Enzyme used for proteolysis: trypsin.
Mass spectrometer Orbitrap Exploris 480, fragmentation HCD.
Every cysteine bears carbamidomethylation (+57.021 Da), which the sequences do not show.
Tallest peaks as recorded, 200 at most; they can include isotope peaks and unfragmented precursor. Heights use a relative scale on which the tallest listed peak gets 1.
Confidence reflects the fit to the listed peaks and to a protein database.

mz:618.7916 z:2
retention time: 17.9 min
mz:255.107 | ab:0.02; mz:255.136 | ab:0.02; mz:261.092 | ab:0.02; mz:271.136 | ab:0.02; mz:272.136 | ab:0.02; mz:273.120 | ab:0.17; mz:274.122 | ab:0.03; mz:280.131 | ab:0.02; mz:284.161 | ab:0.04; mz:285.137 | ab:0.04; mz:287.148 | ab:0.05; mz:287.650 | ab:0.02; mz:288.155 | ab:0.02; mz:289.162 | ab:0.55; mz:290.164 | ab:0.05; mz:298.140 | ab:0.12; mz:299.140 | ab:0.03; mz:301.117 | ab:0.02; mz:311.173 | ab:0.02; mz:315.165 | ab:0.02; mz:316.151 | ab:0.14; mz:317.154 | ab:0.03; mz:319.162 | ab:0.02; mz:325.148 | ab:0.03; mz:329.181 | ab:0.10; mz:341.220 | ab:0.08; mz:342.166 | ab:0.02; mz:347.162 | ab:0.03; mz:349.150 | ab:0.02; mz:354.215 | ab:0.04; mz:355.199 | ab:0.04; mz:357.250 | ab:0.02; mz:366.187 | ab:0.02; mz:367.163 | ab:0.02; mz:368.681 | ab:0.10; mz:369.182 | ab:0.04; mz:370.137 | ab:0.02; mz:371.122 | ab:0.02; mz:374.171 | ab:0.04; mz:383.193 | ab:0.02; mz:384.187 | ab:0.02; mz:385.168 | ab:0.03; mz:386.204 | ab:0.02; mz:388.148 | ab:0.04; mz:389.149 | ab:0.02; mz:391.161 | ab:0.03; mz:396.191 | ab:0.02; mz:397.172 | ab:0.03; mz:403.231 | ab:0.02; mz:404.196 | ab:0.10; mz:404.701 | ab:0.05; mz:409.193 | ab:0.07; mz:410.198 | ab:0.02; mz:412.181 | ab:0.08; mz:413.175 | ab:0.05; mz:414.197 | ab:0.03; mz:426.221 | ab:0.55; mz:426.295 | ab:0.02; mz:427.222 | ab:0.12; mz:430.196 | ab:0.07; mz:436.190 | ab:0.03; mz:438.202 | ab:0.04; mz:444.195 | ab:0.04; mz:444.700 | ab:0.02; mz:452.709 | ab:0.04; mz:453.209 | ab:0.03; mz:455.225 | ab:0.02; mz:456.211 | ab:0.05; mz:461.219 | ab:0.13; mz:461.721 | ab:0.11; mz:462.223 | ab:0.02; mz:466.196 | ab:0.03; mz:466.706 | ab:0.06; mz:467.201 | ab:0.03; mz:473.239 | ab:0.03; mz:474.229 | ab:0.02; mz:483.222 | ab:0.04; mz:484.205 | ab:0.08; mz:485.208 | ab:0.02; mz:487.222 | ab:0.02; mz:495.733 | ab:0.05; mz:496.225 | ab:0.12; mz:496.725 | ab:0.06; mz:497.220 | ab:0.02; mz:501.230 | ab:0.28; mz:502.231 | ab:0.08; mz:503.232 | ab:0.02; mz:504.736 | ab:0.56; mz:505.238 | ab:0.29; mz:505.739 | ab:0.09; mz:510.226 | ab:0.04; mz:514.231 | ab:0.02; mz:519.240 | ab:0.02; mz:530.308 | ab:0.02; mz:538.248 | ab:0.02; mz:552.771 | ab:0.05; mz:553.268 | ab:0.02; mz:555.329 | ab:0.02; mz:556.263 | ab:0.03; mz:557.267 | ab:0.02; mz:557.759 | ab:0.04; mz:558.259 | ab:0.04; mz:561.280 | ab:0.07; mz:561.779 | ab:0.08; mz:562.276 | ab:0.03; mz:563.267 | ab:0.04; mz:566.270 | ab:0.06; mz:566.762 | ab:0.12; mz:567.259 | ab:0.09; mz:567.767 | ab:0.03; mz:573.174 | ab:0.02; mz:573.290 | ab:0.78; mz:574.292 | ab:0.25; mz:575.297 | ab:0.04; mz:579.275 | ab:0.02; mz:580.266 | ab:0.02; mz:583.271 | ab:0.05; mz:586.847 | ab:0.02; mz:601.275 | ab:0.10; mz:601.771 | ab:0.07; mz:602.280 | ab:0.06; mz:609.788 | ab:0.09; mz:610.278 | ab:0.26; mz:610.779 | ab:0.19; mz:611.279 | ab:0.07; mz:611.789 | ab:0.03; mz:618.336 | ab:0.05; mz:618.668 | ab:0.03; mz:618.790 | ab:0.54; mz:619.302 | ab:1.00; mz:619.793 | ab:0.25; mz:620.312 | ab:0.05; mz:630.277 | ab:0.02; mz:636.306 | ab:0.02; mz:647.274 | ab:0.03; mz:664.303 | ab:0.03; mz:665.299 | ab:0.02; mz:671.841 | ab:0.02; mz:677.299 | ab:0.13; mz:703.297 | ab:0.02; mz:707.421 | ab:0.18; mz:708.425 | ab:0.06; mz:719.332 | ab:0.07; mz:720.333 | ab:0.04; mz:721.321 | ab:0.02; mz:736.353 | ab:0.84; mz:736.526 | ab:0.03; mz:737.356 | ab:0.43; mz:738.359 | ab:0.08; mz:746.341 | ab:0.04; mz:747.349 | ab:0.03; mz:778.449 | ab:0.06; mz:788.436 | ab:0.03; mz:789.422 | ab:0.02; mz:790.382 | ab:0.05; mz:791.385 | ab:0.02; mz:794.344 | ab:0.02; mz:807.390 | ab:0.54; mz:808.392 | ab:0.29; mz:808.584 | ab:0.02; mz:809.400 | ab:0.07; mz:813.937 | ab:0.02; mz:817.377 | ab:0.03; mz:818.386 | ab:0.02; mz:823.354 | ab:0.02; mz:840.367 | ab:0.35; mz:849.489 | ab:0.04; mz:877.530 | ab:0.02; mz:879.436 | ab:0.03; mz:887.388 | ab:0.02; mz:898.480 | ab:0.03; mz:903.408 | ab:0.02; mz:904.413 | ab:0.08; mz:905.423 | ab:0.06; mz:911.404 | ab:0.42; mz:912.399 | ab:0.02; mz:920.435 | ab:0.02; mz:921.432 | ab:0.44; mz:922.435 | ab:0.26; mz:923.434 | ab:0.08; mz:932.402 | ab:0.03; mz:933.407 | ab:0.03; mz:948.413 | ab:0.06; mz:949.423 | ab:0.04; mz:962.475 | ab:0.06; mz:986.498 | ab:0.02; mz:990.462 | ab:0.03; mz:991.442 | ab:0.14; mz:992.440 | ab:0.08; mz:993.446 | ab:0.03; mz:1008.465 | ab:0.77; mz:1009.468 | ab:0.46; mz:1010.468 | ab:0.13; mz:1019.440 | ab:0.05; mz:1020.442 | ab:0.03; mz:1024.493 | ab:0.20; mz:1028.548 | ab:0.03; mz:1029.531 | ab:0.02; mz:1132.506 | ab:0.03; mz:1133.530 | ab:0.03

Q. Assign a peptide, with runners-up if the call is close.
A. DLSNAYFHGGR, 99%

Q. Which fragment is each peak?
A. 255.107 = SNA-H2O internal, 272.136 = y3-NH3, 273.120 = SNA internal, 274.122 = SNA internal isotope, 285.137 = FH internal, 287.148 = y5++, 287.650 = y5++ isotope, 289.162 = y3, 290.164 = y3 isotope, 298.140 = b3-H2O, 299.140 = b3-H2O isotope, 315.165 = LSN internal, 316.151 = b3, 317.154 = b3 isotope, 349.150 = NAY internal, 368.681 = y6++, 369.182 = y6++ isotope, 386.204 = LSNA internal, 404.196 = y7++, 404.701 = y7++ isotope, 409.193 = y4-NH3, 410.198 = y4-NH3 isotope, 412.181 = b4-H2O, 426.221 = y4, 427.222 = y4 isotope, 430.196 = b4, 452.709 = y8-NH3++, 453.209 = y8-NH3++ isotope, 461.219 = y8++, 461.721 = y8++ isotope, 462.223 = y8++ 2nd isotope, 473.239 = a5, 483.222 = b5-H2O, 484.205 = b5-NH3, 485.208 = b5-NH3 isotope, 495.733 = y9-H2O++, 496.225 = y9-NH3++, 496.725 = y9-NH3++ isotope, 501.230 = b5, 502.231 = b5 isotope, 503.232 = b5 2nd isotope, 504.736 = y9++, 505.238 = y9++ isotope, 505.739 = y9++ 2nd isotope, 556.263 = y5-NH3, 557.267 = y5-NH3 isotope, 561.280 = y10++, 561.779 = y10++ isotope, 562.276 = y10++ 2nd isotope, 573.290 = y5, 574.292 = y5 isotope, 575.297 = y5 2nd isotope, 609.788 = precursor-H2O++, 610.278 = precursor-NH3++, 610.779 = precursor-NH3++ isotope, 611.279 = precursor-NH3++ 2nd isotope, 618.790 = precursor++, 647.274 = b6-NH3, 719.332 = y6-NH3, 720.333 = y6-NH3 isotope, 736.353 = y6, 737.356 = y6 isotope, 738.359 = y6 2nd isotope, 807.390 = y7, 808.392 = y7 isotope, 809.400 = y7 2nd isotope, 904.413 = y8-NH3, 905.423 = y8-NH3 isotope, 921.432 = y8, 922.435 = y8 isotope, 923.434 = y8 2nd isotope, 948.413 = b8, 949.423 = b8 isotope, 990.462 = y9-H2O, 991.442 = y9-NH3, 992.440 = y9-NH3 isotope, 993.446 = y9-NH3 2nd isotope, 1008.465 = y9, 1009.468 = y9 isotope, 1010.468 = y9 2nd isotope

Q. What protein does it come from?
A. Pentapeptide repeat protein (MXAN_5913, Q1CZX3), residues 84 to 94.

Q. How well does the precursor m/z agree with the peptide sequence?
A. The mass error is +0.3 ppm, as the calculated m/z is 618.7914.

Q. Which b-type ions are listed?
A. b3, b4, b5 and b8.

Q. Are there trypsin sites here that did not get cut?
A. There are none.